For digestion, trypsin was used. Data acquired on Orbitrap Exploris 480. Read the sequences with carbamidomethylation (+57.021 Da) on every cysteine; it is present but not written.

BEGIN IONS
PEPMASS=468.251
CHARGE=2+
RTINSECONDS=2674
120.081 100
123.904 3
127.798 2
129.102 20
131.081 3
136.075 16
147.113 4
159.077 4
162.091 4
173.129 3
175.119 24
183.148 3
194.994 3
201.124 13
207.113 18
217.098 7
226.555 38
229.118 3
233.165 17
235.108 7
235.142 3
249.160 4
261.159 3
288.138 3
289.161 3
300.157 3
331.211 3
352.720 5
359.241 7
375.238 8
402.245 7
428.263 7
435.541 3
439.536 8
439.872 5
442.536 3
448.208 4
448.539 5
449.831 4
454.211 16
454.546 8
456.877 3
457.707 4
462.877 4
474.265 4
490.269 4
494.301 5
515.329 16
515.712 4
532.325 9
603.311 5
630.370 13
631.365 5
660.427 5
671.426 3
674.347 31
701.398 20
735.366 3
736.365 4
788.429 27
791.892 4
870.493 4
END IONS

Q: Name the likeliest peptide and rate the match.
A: FSADLINR - near certain

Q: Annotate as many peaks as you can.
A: 175.119 -> y1; 289.161 -> y2; 402.245 -> y3; 515.329 -> y4; 701.398 -> y6; 788.429 -> y7; 235.108 -> b2; 217.098 -> b2-H2O; 288.138 -> b3-H2O; 207.113 -> a2; 300.157 -> ADL internal; 120.081 -> immonium F